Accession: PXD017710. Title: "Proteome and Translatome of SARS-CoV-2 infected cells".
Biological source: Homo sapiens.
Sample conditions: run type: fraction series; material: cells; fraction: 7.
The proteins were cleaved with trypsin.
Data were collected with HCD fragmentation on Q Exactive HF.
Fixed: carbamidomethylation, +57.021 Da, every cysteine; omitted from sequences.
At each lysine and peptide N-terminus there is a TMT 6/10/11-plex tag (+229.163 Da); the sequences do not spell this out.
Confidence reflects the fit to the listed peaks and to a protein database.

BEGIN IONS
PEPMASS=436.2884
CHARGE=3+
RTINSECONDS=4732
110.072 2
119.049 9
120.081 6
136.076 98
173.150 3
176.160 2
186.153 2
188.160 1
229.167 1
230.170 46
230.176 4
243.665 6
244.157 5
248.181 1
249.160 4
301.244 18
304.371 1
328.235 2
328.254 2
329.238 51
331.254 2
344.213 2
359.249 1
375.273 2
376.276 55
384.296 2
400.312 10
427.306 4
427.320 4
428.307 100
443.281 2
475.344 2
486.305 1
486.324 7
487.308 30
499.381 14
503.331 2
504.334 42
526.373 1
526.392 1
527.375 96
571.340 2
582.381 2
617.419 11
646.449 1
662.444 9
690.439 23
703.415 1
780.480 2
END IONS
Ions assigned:
428.307	b2+
136.076	Imm-Y
527.375	b3+
376.276	y1+
329.238	b1+
230.170	cleaved tag
504.334	y2+
487.308	y2-NH3+
690.439	b4+
301.244	a1+
499.381	a3+
617.419	y3+
400.312	a2+
662.444	a4+
486.324	y2-H2O+
244.157	y2-NH3++
780.480	y4+
359.249	y1-NH3+
Rank 1: VVVYLQK - almost certain, 99%
Calculated monoisotopic mass: 1305.8426 Da
Measured neutral mass: 1305.843 Da
Order not shown by the fragments: none